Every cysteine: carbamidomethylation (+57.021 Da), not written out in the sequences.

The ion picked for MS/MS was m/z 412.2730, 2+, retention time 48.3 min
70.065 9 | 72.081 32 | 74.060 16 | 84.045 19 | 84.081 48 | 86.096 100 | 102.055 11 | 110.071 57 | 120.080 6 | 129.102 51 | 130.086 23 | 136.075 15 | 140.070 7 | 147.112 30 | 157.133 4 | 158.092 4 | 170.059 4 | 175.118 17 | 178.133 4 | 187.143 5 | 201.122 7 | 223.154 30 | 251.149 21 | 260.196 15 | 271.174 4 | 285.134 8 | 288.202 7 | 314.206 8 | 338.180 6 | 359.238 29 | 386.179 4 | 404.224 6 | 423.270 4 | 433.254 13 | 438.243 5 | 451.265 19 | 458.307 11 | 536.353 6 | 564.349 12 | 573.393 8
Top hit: HISLILK
Match confidence: 85%
Alternative assignments: HLSIILK (confidence 5%); HLSILLK (confidence 5%)
PTMs: none; Precursor mass error: -1.5 ppm; Backbone bonds with an ion: 5 of 6; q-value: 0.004
Peak assignments under the best match: y1+ +K at 147.11, y2+ +L at 260.20, y5+ +SLI at 573.39, b2+ +HI at 251.15, b3+ +S at 338.18, b4+ +L at 451.27, b5+ +I at 564.35, y1-H2O+ at 129.10, y1-NH3+ at 130.09, b4-H2O+ at 433.25, a2+ at 223.15, a4+ at 423.27, a5+ at 536.35, int. IS at 201.12, int. ISL at 314.21, Imm-K-NH3 at 84.08, Imm-L/I at 86.10, Imm-H at 110.07

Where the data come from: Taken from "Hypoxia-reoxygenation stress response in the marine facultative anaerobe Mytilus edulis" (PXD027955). The sample was taken from Mytilus edulis. Proteolytic enzyme: trypsin. Instrument used: Q Exactive.